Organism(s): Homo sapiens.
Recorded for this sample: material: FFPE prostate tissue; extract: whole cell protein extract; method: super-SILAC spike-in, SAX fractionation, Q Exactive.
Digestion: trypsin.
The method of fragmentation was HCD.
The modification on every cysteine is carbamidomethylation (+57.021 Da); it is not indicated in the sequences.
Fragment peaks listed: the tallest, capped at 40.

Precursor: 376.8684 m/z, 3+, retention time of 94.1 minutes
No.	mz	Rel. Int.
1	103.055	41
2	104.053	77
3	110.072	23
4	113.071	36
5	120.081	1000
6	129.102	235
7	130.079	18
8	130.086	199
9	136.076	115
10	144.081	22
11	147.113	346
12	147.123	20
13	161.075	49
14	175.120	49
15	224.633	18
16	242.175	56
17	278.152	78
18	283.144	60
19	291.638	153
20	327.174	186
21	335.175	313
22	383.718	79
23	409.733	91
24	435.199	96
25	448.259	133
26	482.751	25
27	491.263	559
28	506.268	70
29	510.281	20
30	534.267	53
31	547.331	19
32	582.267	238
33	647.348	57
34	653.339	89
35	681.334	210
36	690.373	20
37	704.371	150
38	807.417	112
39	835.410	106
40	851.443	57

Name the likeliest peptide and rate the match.
FYRDVLGMK (0.99)

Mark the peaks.
120.081,immonium F
491.263,y8²⁺
147.113,y1
335.175,y3
582.267,b4
129.102,y1-H2O
681.334,b5
130.086,y1-NH3
291.638,b4²⁺
448.259,y4
136.076,immonium Y
435.199,int(YRD)
409.733,y7²⁺
653.339,a5
278.152,y2
104.053,immonium M
283.144,a2
851.443,b7
534.267,int(YRDV)
482.751,y8-NH3²⁺
547.331,y5
224.633,y4²⁺

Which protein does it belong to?
Glyoxalase domain-containing protein 4 (GLOD4, Q9HC38), residues 22 to 30.

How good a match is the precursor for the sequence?
m/z calculated: 376.8672. Resulting error: +3.2 ppm.